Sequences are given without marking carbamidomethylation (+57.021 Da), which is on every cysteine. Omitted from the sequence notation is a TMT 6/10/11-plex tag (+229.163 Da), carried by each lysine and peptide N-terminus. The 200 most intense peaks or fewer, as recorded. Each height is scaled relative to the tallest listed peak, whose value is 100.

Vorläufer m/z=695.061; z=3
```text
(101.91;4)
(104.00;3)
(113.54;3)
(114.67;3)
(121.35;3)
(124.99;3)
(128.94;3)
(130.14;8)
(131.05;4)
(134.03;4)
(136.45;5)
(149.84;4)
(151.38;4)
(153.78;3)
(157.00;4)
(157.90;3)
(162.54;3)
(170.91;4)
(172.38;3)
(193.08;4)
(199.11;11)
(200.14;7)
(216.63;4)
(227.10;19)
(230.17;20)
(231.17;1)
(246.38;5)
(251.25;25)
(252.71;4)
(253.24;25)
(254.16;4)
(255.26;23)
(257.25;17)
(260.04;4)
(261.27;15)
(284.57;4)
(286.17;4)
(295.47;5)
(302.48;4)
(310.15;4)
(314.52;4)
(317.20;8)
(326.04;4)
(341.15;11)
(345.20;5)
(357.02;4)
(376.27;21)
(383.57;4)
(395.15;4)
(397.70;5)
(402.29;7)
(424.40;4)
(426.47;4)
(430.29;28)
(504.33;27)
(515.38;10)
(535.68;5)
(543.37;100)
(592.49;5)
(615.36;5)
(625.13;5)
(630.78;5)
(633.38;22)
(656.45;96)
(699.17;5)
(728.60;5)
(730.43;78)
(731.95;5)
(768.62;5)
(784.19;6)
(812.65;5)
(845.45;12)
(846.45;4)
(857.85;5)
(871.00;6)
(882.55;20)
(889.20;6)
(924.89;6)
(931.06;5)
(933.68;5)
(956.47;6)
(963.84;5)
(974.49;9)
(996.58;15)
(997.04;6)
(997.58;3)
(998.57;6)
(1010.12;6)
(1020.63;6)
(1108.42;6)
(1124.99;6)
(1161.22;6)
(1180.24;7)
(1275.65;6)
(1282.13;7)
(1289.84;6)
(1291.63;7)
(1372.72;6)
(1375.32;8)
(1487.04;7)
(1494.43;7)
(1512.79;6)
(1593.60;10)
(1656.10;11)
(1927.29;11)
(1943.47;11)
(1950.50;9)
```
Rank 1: SLIIPENLEDPEQK (prob. 0.99)
PTMs: only the fixed ones
Share of listed intensity explained: 51%
Cleavages seen: 12 of 13
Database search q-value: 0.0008
Stretches of unproven order: P5-E6
Peak annotations: 543.37 b3+, 656.45 b4+, 730.43 y4+, 430.29 b2+, 504.33 y2+, 633.38 y3+, 376.27 y1+, 882.55 b6+, 230.17 whole tag, 227.10 int. PE, 996.58 b7+, 845.45 y5+, 199.11 int. PE-CO, 341.15 int. PEN, 515.38 a3+, 974.49 y6+, 317.20 b1+, 130.14 reporter, 402.29 a2+, 615.36 y3-H2O+, 846.45 y5+ 13C, 997.58 b7+ 13C, 231.17 whole tag 13C

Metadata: Organism: Mytilus galloprovincialis. The sample: run type: fraction series; material: gills; mixed conditions: control, solvent control (acetone) and TDCPP 10 µg/L at 7 and 28 days; extract: high pH reversed-phase peptide fraction; fraction: fraction 3. Proteins were cut into peptides with trypsin. The instrument in this experiment was LTQ Orbitrap Elite.